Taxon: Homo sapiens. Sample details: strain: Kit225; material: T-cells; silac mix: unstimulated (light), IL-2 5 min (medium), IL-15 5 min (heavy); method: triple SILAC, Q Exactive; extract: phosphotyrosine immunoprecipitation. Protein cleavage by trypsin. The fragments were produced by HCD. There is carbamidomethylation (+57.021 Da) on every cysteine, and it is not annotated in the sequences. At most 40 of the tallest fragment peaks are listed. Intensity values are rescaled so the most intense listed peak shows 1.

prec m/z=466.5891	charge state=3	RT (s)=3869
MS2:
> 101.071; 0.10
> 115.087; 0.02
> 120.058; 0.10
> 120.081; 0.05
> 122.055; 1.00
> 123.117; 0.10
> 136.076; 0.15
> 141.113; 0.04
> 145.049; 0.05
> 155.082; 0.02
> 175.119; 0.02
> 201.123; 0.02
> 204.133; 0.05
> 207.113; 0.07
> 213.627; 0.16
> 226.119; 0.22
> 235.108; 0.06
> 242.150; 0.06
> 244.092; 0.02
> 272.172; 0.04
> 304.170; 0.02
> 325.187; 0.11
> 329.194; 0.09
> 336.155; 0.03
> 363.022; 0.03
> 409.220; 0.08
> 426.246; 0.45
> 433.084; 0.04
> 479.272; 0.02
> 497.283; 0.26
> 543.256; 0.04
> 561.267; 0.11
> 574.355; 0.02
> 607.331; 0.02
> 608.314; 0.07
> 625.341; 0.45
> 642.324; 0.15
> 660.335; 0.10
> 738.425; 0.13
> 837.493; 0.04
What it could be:
- YATPQVIQAPGPR [confident]
Modified residues: none
Formula: C63H100N18O18
Theoretical neutral mass: 1396.7463 Da
Mass error: -0.6 ppm
Intensity explained: 65%
Cleavages seen: 10 of 12
Protein: Activated CDC42 kinase 1 (TNK2, Q07912)
Species: Homo sapiens
Annotated peaks:
625.341 → y6
426.246 → y4
497.283 → y5
226.119 → int(PQ)
213.627 → y4(2+)
642.324 → b6-H2O
136.076 → imm(Y)
738.425 → y7
325.187 → int(PQV)
561.267 → b5
660.335 → b6
101.071 → imm(Q)
329.194 → y3
409.220 → y4-NH3
207.113 → a2
608.314 → y6-NH3
242.150 → int(IQ)
235.108 → b2
543.256 → b5-H2O
272.172 → y2
837.493 → y8
336.155 → b3
175.119 → y1
155.082 → int(PG)